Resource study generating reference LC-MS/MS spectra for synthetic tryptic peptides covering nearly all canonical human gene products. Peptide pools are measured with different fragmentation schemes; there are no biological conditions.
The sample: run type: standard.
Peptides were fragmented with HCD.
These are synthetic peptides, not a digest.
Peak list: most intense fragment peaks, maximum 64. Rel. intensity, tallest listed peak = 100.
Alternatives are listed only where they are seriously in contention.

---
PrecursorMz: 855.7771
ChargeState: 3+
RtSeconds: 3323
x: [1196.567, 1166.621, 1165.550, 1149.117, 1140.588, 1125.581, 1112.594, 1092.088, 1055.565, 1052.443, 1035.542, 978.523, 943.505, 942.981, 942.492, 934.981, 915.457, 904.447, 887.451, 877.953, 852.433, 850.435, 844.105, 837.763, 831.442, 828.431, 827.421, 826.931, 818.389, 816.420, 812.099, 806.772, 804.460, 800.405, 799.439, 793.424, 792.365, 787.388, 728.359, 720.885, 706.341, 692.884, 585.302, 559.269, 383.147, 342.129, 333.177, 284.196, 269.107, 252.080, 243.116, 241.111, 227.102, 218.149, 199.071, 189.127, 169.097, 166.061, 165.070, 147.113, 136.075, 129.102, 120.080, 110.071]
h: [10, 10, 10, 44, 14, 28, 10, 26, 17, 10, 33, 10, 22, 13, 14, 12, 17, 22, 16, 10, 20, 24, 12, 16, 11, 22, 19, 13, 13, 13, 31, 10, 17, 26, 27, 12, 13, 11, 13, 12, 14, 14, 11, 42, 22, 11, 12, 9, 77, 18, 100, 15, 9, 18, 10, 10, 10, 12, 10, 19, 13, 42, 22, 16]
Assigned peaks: {"269.107": "b2", "1149.117": "y21++", "129.102": "y1-H2O", "559.269": "y5", "1035.542": "y19++", "812.099": "y22+++", "1092.088": "y20++", "383.147": "b3", "120.080": "F immonium", "904.447": "y8", "147.113": "y1", "218.149": "y2", "110.071": "H immonium", "241.111": "a2", "706.341": "y6", "1140.588": "y21-NH3++", "333.177": "y3", "793.424": "y14++", "342.129": "int. PED", "831.442": "b15++", "978.523": "y18++"}
Top hit: MHNLNAALDALREVLPTFPEDAK
Probability: 99%
Runners-up: none close
Modified residues: none
Chemical formula: C113H181N31O35S
Calculated mass: 2564.3057 Da
Precursor mass error: +1.5 ppm
Explained intensity: 42%
Cleavages seen: 12 of 22
Residues whose order the peaks leave open: A6-D9, A10-L15, P16-T17, P19-E20